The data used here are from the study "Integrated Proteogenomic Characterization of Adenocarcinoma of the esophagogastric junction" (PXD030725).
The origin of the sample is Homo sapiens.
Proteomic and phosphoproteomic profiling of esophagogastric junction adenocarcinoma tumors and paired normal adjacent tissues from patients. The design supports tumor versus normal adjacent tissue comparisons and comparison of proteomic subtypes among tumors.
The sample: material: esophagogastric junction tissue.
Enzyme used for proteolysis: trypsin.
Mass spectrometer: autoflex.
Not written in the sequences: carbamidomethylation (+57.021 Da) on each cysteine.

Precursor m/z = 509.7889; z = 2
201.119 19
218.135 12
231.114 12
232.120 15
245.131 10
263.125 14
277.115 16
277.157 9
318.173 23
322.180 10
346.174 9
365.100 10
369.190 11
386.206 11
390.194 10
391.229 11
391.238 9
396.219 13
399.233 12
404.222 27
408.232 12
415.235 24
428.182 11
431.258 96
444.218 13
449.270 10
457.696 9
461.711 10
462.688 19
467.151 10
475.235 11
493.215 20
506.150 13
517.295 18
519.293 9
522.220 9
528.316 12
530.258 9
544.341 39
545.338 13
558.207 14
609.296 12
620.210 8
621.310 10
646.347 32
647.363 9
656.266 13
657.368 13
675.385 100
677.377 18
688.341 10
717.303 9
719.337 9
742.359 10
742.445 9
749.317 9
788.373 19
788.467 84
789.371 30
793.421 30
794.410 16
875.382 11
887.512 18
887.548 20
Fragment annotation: 318.17 [y3]; 431.26 [y4]; 544.34 [y5]; 675.39 [y6]; 788.47 [y7]; 887.55 [y8]; 231.11 [b2]; 475.24 [b4]; 415.24 [internal-MLIG]
Assignment: MVIMLIGNK, 99%
PTMs: none | Formula: C45H83N11O11S2 | Theoretical neutral mass: 1017.5715 Da | Explained intensity: 36% | Bond coverage: 6 of 8 | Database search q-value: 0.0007